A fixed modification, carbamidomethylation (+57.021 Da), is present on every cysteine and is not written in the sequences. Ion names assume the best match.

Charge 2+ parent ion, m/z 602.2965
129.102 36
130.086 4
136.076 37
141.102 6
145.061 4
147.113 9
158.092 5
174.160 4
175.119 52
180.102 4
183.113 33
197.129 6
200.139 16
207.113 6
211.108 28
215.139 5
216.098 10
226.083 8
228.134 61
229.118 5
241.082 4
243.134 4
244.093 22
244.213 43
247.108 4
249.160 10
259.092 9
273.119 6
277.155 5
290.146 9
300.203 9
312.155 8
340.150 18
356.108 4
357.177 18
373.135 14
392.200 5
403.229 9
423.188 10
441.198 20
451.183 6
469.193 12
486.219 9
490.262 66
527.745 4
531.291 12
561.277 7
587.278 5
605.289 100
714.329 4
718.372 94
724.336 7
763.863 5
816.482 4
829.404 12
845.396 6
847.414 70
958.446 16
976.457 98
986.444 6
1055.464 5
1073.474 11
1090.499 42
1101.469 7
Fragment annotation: 175.119 (y1 +R) | 290.146 (y2 +D) | 403.229 (y3 +L) | 490.262 (y4 +S) | 605.289 (y5 +D) | 718.372 (y6 +I) | 847.414 (y7 +E) | 976.457 (y8 +E) | 1090.499 (y9 +N) | 228.134 (b2 +LN) | 357.177 (b3 +E) | 486.219 (b4 +E) | 714.329 (b6 +ID) | 158.092 (y1-NH3) | 273.119 (y2-NH3) | 587.278 (y5-H2O) | 829.404 (y7-H2O) | 958.446 (y8-H2O) | 1073.474 (y9-NH3) | 211.108 (b2-NH3) | 340.150 (b3-NH3) | 469.193 (b4-NH3) | 200.139 (a2) | 215.139 (int EI-CO) | 216.098 (int NE-CO) | 226.083 (int NE-H2O) | 229.118 (int ID) | 241.082 (int EE-H2O) | 243.134 (int EI) | 244.093 (int NE) | 259.092 (int EE) | 373.135 (int NEE)
Assignment: LNEEIDSLDR 99%
Formula: C49H82N14O21 | Theoretical neutral mass: 1202.5779 Da | Error: +0.5 ppm | Share of listed intensity explained: 71% | Cleavages seen: 9 of 9 | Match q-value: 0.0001 | From protein: Myosin heavy chain (EHI_110180, C4LU72) | Position in protein: 1776-1785 | Organism: Entamoeba histolytica | Precursor neutral mass: 1202.578 Da

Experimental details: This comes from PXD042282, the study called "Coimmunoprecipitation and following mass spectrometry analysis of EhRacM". Sample species: Entamoeba histolytica HM-1:IMSS. Experimental condition: strain: HM-1:IMSS; material: trophozoites; genotype: empty vector (pEhEx-HA mock); treatment: DSP crosslinking; medium: BIS medium; extract: anti-HA co-immunoprecipitation eluate. Enzymatic digestion was performed using trypsin. Measured on Orbitrap Fusion Lumos.